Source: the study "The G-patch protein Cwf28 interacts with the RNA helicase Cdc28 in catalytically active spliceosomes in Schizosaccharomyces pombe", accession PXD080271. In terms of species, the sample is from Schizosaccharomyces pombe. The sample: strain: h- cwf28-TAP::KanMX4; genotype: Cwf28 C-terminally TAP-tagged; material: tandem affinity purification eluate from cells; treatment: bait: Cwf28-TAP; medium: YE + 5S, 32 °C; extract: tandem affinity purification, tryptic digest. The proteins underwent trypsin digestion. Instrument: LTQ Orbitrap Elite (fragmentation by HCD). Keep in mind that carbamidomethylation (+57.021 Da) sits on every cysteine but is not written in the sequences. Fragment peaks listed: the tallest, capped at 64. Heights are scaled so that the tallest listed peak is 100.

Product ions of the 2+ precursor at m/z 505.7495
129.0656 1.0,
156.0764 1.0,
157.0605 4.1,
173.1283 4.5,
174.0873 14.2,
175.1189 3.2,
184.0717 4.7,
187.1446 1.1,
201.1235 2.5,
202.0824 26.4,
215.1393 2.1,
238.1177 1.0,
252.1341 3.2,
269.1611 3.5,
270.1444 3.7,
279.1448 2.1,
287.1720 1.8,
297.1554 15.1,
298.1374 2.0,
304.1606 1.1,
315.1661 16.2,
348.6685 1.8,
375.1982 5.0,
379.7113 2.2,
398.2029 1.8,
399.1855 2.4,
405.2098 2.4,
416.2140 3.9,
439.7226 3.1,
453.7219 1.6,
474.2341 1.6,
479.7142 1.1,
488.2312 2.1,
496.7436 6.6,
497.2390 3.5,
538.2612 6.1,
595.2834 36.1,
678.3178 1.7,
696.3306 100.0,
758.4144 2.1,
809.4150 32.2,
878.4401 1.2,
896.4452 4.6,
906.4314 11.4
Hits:
1. NSITGYAER (almost certain)
Calculated monoisotopic mass: 1009.4829 Da
Precursor mass error: +1.6 ppm
Bond coverage: 8 of 8
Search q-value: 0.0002
Source protein: Pre-mRNA-processing factor 17 (prp17, O43071)
Residues: 83-91
Species: Schizosaccharomyces pombe
Labelled peaks:
129.0656 1.0 <unknown>,
156.0764 1.0 <unknown>,
157.0605 4.1 <unknown>,
173.1283 4.5 <internal-SI-CO>,
174.0873 14.2 <a2>,
175.1189 3.2 <y1>,
184.0717 4.7 <b2-H2O>,
187.1446 1.1 <internal-IT-CO>,
201.1235 2.5 <internal-SI>,
202.0824 26.4 <b2>,
215.1393 2.1 <internal-IT>,
238.1177 1.0 <unknown>,
252.1341 3.2 <unknown>,
269.1611 3.5 <unknown>,
270.1444 3.7 <unknown>,
279.1448 2.1 <unknown>,
287.1720 1.8 <a3>,
297.1554 15.1 <b3-H2O>,
298.1374 2.0 <b3-NH3>,
304.1606 1.1 <y2>,
315.1661 16.2 <b3>,
348.6685 1.8 <y6^2+>,
375.1982 5.0 <y3>,
379.7113 2.2 <unknown>,
398.2029 1.8 <b4-H2O>,
399.1855 2.4 <b4-NH3>,
405.2098 2.4 <y7^2+>,
416.2140 3.9 <b4>,
439.7226 3.1 <y8-H2O^2+>,
453.7219 1.6 <unknown>,
474.2341 1.6 <unknown>,
479.7142 1.1 <unknown>,
488.2312 2.1 <unknown>,
496.7436 6.6 <precursor-H2O^2+>,
497.2390 3.5 <precursor-NH3^2+>,
538.2612 6.1 <y4>,
595.2834 36.1 <y5>,
678.3178 1.7 <y6-H2O>,
696.3306 100.0 <y6>,
758.4144 2.1 <unknown>,
809.4150 32.2 <y7>,
878.4401 1.2 <y8-H2O>,
896.4452 4.6 <y8>,
906.4314 11.4 <unknown>